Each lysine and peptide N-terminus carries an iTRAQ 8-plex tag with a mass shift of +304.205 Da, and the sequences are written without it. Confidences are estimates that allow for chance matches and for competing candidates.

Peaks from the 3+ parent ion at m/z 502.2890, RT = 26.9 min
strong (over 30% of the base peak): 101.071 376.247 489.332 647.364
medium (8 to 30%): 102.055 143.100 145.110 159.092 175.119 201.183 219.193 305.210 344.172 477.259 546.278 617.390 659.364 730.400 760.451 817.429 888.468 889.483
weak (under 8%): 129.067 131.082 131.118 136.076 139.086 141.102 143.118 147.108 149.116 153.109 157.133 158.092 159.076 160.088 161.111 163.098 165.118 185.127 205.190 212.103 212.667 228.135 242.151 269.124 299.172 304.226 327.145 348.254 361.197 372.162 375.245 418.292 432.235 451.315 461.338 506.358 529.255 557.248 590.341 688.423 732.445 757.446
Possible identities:
- ALQASALNAWR (confidence 99%)
Modified residues: only the fixed ones
Calculated mass: 1503.8465 Da
Intensity explained: 63%
Bonds covered: 10 of 10
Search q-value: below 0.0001
Taxon: Acanthochromis polyacanthus
Observed mass: 1503.845 Da
Order not shown by the fragments: none
Ion assignments: immonium Q = 101.071, int. AS-28 = 131.082, int. AL-28 = 157.133, y1-17 = 158.092, int. AS = 159.076, immonium W = 159.092, y1 = 175.119, int. AL = 185.127, int. LN = 228.135, int. LQ = 242.151, int. ALN = 299.172, tag ion = 305.210, y2-17 = 344.172, a1 = 348.254, y2 = 361.197, b1 = 376.247, y3 = 432.235, a2 = 461.338, b2 = 489.332, y4-17 = 529.255, y4 = 546.278, b3 = 617.390, y5 = 659.364, b4 = 688.423, y6 = 730.400, b5-18 = 757.446, y7 = 817.429, y8 = 888.468

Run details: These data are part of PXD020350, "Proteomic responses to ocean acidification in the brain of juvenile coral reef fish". This one is from Acanthochromis polyacanthus. The peptides come from proteins digested with trypsin. The instrument in this experiment was Q Exactive HF.